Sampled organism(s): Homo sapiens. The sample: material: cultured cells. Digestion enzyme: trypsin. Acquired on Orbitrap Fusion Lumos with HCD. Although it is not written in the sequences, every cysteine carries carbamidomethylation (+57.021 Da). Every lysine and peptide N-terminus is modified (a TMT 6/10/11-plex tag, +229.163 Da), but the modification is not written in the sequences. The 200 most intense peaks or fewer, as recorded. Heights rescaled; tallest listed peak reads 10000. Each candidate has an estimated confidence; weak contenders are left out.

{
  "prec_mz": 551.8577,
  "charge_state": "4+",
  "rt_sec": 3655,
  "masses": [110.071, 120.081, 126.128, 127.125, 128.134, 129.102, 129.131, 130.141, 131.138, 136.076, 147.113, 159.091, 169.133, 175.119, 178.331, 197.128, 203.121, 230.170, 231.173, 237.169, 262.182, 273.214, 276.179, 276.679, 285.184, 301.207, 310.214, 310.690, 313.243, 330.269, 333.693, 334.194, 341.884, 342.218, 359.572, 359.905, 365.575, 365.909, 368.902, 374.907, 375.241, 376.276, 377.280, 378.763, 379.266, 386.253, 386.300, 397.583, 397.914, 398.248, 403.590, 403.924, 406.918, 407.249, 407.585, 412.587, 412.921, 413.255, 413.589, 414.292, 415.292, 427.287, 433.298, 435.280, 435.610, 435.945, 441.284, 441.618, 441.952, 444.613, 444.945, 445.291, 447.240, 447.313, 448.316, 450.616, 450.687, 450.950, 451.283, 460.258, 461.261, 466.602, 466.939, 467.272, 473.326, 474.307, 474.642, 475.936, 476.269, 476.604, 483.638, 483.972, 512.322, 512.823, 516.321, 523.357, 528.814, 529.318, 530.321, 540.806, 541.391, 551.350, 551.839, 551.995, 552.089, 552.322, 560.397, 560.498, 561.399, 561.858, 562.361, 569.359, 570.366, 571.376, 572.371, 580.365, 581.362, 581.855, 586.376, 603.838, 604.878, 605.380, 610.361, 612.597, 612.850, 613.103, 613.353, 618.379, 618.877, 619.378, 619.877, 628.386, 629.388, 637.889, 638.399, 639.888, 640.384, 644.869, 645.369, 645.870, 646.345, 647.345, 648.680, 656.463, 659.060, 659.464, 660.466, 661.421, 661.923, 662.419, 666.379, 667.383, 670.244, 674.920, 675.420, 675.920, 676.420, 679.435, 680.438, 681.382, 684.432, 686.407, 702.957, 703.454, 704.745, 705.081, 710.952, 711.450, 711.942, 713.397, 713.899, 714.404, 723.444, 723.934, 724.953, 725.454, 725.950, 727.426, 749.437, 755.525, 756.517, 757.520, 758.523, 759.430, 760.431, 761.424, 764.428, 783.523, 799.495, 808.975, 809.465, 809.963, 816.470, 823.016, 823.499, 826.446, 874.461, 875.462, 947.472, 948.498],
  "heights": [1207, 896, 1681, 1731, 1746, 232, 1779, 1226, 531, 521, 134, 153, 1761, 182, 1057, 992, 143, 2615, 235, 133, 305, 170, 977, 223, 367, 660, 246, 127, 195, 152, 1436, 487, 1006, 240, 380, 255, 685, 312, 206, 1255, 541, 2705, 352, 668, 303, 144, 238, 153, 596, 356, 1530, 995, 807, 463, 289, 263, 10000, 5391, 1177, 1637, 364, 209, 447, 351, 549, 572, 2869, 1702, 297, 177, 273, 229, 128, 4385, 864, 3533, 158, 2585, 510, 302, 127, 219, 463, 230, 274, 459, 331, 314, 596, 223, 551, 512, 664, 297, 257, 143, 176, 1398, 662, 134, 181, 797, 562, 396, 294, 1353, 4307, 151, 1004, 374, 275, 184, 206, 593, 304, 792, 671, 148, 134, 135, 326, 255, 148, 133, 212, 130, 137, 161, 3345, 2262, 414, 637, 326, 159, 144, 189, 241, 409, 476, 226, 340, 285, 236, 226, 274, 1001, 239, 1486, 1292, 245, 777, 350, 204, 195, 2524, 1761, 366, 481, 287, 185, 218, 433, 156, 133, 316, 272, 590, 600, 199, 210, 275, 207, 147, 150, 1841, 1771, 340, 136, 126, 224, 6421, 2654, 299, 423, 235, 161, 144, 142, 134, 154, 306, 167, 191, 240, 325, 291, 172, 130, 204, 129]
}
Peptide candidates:
1. AIHNKVNIVPVIAK as its M+1 isotope (0.80)
2. AVHEKVNIIPVIGK (0.10)
The evidence is split between these peptides.
Annotation (top candidate):
y1: 376.276
y2: 447.313
y3: 560.397
y4: 659.464
y5: 756.517
y5 2+: 378.763
b1: 301.207
b2: 414.292
b3 2+: 276.179
b7 2+: 618.379
b8 2+: 674.920
b12 3+: 586.376
a1: 273.214
a2: 386.300
a3: 523.357
internal-IVP: 310.214
internal-NKV: 571.376
imm(H): 110.071
cleaved tag: 230.170
tag reporter: 126.128
tag reporter: 127.125
tag reporter: 128.134
tag reporter: 129.131
tag reporter: 130.141
tag reporter: 131.138
cleaved tag 13C: 231.173
b3 2+ 13C: 276.679
y1 13C: 377.280
y5 2+ 13C: 379.266
b2 13C: 415.292
y2 13C: 448.316
y3 13C: 561.399
b7 2+ 13C: 618.877
b7 2+ 13C2: 619.378
b7 2+ 13C3: 619.877
y4 13C: 660.466
b8 2+ 13C: 675.420
b8 2+ 13C2: 675.920
b8 2+ 13C3: 676.420
y5 13C: 757.520
y5 13C2: 758.523